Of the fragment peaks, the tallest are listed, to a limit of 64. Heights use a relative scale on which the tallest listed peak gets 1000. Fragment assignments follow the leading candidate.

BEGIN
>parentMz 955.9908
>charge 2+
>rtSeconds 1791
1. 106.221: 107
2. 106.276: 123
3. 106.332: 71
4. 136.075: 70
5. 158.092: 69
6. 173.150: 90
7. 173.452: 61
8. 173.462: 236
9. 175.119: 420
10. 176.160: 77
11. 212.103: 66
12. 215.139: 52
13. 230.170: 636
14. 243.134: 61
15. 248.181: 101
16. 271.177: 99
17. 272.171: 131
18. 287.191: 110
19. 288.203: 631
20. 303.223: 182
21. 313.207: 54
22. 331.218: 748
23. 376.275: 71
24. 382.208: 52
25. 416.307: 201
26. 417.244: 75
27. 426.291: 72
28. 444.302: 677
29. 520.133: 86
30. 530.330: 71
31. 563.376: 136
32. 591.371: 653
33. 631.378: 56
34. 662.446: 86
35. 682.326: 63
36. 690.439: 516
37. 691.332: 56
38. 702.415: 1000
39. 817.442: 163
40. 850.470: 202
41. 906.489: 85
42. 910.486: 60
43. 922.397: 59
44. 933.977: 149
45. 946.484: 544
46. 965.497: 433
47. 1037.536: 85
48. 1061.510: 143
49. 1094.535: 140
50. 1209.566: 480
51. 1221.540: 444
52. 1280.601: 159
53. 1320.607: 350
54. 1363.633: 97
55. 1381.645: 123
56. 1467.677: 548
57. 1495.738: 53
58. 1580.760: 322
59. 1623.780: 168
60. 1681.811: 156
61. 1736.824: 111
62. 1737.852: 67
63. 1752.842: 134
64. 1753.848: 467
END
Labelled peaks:
ion	m/z
y1-NH3	158.092
y1	175.119
int. TL	215.139
whole tag	230.170
int. LE	243.134
y2-NH3	271.177
y2	288.203
a1	303.223
b1	331.218
a2	416.307
y3	417.244
b2-H2O	426.291
b2	444.302
int. C[Carbamidomethyl]DED	520.133
y4	530.330
a3	563.376
b3	591.371
y5	631.378
a4	662.446
b4	690.439
y6	702.415
y7	817.442
b5	850.470
y8	946.484
b6	965.497
y9	1061.510
b7	1094.535
b8	1209.566
y10	1221.540
b9	1280.601
y11	1320.607
b10-H2O	1363.633
b10	1381.645
y12	1467.677
y13	1580.760
b12	1623.780
Best candidate: [TMT6plex]-TIFVC[Carbamidomethyl]DEDATLELR (secure)
Mods: a TMT 6/10/11-plex tag on the N-terminus and carbamidomethylation on C5
Molecular formula: C80[13C]4H136N19[15N]O28S
Intensity explained: 79%
Bonds covered: 13 of 13
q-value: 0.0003
Source protein: Glucosamine-6-phosphate deaminase 2 (GNPDA2, Q8TDQ7)
Residues: 235-248
Taxon: Homo sapiens
Order not fixed by the main ion series: none

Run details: Sample from Homo sapiens. Conditions of this sample: material: sperm from semen; clinical group: normal. The sample was digested using trypsin. Instrument = Orbitrap Fusion; fragmentation = HCD.